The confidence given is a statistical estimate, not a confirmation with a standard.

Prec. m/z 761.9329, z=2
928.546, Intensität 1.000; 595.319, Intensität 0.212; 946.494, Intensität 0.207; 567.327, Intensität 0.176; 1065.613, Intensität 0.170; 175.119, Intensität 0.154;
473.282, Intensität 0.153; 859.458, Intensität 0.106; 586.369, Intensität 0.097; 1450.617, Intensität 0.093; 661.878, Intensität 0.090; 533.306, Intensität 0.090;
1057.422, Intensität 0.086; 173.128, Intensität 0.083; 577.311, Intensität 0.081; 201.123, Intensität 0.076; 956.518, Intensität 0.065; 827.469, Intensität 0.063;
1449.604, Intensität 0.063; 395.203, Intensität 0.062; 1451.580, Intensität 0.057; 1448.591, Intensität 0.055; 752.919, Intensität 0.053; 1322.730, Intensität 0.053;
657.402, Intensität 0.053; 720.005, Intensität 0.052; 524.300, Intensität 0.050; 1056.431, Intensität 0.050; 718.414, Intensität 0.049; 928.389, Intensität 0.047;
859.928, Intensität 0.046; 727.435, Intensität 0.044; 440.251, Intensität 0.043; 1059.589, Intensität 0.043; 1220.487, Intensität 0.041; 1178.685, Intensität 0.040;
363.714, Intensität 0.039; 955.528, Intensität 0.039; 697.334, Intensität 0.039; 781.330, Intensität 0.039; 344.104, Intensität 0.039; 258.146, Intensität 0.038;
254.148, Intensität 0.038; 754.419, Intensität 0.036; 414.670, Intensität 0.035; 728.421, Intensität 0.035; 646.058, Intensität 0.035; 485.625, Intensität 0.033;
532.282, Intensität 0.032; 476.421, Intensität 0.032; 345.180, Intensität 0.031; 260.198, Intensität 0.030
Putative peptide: TVGSLHPITVTLER
Certainty: 99%
Mods: none | Calculated monoisotopic mass: 1521.8515 Da | Mass error: -0.2 ppm | Explained intensity: 57% | Protein match: Phenylalanine--tRNA ligase alpha subunit (pheS, O67087) | Observed mass: 1521.851 Da
Identified fragments:
173.128 a2
175.119 y1
201.123 b2
258.146 b3
345.180 b4
395.203 int(GSLH)
440.251 b5-H2O
524.300 y9-H2O^2
533.306 y9^2
567.327 a6
577.311 b6-H2O
595.319 b6
661.878 y12^2
718.414 y6
752.919 prec-H2O^2
928.546 y8
1065.613 y9
1178.685 y10
1322.730 y12

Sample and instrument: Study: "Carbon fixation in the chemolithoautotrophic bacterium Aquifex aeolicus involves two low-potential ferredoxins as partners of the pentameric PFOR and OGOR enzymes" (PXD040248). The analysed material came from Aquifex aeolicus. The sample: strain: VF5; material: cells; medium: SME mineral medium with H2/CO2 and thiosulfate; time: late exponential phase; extract: soluble fraction. The proteins were cleaved with trypsin. Recorded with HCD fragmentation (instrument: Q Exactive).